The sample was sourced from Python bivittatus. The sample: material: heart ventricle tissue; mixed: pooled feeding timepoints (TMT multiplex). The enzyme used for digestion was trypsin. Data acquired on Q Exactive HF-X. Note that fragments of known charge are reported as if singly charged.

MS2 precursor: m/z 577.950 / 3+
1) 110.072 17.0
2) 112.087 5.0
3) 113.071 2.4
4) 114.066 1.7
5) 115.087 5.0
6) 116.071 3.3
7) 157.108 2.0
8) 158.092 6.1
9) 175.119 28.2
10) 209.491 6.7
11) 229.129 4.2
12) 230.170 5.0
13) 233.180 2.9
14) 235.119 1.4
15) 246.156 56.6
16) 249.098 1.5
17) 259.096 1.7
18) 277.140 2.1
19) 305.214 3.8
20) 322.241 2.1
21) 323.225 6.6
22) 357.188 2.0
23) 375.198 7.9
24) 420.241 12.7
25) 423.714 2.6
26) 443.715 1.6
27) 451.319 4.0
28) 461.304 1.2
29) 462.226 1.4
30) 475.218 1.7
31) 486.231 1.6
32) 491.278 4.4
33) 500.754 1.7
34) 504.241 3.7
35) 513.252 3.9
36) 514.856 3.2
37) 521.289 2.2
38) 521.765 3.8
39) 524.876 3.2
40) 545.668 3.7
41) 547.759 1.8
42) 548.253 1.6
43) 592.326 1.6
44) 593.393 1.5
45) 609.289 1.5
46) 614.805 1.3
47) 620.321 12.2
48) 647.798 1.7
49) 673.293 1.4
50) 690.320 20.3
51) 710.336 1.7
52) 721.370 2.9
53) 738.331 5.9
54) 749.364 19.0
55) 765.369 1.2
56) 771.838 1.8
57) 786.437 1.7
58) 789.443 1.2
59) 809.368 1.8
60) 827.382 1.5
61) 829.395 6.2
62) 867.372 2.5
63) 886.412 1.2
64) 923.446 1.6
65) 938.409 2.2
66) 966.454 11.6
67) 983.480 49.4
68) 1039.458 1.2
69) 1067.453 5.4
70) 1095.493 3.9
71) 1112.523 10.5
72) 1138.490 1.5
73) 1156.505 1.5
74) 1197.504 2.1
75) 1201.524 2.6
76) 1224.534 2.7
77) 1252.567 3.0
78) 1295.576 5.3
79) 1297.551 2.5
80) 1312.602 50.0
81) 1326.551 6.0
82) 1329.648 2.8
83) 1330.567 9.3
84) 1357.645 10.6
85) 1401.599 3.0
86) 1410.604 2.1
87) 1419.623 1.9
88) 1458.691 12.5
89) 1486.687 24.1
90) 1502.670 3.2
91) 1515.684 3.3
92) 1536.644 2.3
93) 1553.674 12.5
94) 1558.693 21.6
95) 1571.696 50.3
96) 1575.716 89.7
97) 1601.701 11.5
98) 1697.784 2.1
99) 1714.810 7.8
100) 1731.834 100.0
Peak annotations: 1731.834 precursor, 246.156 y2, 1312.602 y10, 983.480 y7, 175.119 y1, 1486.687 b9, 690.320 y5, 749.364 b4, 110.072 H immonium, 420.241 b1, 1458.691 a9, 620.321 b3, 966.454 y7-NH3, 1357.645 b8, 1112.523 y8, 375.198 y3, 829.395 y6-NH3, 158.092 y1-NH3, 1295.576 y10-NH3, 112.087 R-NH3 immonium, 491.278 b2, 229.129 y2-NH3, 513.252 b6-NH3²⁺, 1095.493 y8-NH3, 521.765 b6²⁺, 305.214 tag ion, 504.241 y4, 721.370 a4, 1329.648 a8, 1224.534 y9-NH3, 423.714 y6²⁺, 357.188 y3-H2O, 157.108 y1-H2O, 547.759 y8-H2O²⁺, 647.798 y10-H2O²⁺, 548.253 y8-NH3²⁺, 486.231 y4-H2O, 592.326 a3, 443.715 b5²⁺, 609.289 internal EHRW, 673.293 y5-NH3, 614.805 b7²⁺
Rank 1: [+304.2071]-DAEEHRWEEAR (0.99)
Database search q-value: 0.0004 | Taxon: Python bivittatus | Order not fixed by the main ion series: none